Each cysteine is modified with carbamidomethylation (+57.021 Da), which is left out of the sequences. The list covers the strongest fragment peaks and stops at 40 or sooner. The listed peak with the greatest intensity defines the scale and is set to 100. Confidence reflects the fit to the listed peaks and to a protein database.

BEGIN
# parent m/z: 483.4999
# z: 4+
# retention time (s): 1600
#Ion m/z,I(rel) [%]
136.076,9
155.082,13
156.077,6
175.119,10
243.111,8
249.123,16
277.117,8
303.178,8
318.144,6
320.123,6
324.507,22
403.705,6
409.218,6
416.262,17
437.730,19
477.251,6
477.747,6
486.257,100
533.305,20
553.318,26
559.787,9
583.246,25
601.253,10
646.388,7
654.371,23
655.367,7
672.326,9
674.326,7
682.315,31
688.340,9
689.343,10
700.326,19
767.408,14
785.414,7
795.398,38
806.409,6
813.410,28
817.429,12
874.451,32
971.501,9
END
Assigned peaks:
175.12 y1 +R
303.18 y2 +Q
416.26 y3 +L
553.32 y4 +H
654.37 y5 +T
817.43 y6 +Y
409.22 y6²⁺
874.45 y7 +G
437.73 y7²⁺
971.50 y8 +P
486.26 y8²⁺
324.51 y8³⁺
559.79 y9²⁺ +F
601.25 b5
700.33 b6 +V
813.41 b7 +L
477.25 y8-H2O²⁺
477.75 y8-NH3²⁺
583.25 b5-H2O
682.32 b6-H2O
795.40 b7-H2O
785.41 a7
155.08 internal PG
318.14 internal PGY
136.08 imm(Y)
Proposed peptides:
* EAERDVLFPGYTHLQR, 99%
Molecular formula: C86H131N25O26
Error: +0.4 ppm
Matched intensity: 78%
Backbone bonds with an ion: 11 of 15
Organism: Homo sapiens
Observed mass: 1929.970 Da
Order not shown by the fragments: E1-D5

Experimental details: Source species: Homo sapiens. The sample: run type: fraction series; strain: Hep3B; material: cells; health: hepatocellular carcinoma; method: Q Exactive, data-dependent LC-MS/MS; fraction: fraction 5. Fragmentation was done with HCD.